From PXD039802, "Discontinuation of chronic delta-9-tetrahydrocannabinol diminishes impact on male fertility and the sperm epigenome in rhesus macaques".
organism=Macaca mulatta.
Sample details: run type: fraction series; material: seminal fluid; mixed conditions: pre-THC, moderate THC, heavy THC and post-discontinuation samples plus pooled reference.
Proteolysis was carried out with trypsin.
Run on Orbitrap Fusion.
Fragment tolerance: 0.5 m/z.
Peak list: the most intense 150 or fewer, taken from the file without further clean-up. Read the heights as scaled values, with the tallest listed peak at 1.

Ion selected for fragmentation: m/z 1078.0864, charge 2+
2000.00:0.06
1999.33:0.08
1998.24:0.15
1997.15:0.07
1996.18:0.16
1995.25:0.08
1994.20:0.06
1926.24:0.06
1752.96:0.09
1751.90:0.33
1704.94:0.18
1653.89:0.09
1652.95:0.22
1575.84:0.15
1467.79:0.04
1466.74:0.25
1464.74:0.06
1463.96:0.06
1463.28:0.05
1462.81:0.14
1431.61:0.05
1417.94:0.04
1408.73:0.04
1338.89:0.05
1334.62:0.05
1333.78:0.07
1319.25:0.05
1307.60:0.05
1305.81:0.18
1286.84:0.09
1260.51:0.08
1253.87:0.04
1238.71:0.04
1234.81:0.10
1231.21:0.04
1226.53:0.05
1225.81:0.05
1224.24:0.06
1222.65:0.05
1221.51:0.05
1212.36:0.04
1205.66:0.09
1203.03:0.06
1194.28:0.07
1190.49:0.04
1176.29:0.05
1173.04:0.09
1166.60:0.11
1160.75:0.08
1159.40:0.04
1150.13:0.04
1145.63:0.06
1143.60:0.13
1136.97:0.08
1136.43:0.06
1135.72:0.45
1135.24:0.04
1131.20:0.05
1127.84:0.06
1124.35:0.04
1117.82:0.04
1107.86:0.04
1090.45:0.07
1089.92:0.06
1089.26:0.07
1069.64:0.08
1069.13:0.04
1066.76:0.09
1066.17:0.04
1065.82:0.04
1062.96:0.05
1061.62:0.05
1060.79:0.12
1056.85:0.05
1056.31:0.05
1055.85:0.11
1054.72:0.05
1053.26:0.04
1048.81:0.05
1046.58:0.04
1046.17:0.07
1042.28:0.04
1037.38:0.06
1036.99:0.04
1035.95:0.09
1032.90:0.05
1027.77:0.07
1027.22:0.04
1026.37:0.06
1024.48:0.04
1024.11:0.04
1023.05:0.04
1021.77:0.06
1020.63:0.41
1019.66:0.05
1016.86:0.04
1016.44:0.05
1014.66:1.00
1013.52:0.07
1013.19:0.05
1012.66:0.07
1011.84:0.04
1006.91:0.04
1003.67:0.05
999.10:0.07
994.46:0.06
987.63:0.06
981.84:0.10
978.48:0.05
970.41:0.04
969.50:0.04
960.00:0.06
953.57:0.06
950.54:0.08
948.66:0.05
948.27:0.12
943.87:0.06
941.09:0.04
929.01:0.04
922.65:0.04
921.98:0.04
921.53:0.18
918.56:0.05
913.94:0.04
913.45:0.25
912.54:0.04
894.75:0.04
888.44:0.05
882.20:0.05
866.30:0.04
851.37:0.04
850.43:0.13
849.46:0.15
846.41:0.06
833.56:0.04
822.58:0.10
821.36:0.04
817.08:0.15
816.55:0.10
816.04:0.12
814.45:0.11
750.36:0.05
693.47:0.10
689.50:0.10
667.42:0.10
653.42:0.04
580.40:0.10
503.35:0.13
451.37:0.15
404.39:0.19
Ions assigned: nothing assigned
Best match: unidentified
Neutral mass: 2154.158 Da